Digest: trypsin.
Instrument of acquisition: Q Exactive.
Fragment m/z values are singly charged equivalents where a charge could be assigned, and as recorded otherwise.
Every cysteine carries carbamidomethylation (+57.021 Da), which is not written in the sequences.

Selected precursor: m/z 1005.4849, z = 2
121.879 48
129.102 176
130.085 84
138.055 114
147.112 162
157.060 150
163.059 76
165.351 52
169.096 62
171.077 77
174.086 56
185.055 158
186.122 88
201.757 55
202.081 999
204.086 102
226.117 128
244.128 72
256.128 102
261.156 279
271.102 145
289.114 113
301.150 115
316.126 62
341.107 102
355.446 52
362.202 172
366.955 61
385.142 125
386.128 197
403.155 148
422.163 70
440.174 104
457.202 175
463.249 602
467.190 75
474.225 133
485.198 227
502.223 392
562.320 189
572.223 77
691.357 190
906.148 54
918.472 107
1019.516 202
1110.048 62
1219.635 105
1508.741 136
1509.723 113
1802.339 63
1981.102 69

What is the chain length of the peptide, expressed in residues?
The peptide has 19 residues.

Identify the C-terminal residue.
Residue: lysine (K).

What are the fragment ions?
| m/z | ion |
|---|---|
| 202.081 | b2 |
| 463.249 | y4 |
| 502.223 | b5 |
| 261.156 | y2 |
| 485.198 | b5-NH3 |
| 386.128 | b4-NH3 |
| 691.357 | y6 |
| 562.320 | y5 |
| 129.102 | y1-H2O |
| 362.202 | y3 |
| 147.112 | y1 |
| 185.055 | b2-NH3 |
| 403.155 | b4 |
| 271.102 | b3-H2O |
| 1508.741 | y14 |
| 474.225 | a5 |
| 385.142 | b4-H2O |
| 301.150 | internal-SNV |
| 289.114 | b3 |
| 1219.635 | y11 |
| 130.085 | y1-NH3 |
| 572.223 | b6-NH3 |
| 244.128 | y2-NH3 |
| 316.126 | internal-NSN |
| 174.086 | a2 |

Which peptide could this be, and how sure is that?
1. SNSNVSDSTVTNLEVTTNK (0.99)

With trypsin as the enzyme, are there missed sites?
No missed sites.

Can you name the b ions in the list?
b2, b3, b4 and b5.

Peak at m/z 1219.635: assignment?
mz=1219.635; ion=y11; description=the last 11 residues (TVTNLEVTTNK), charge 1+

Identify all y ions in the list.
y1, y2, y3, y4, y5, y6, y11 and y14.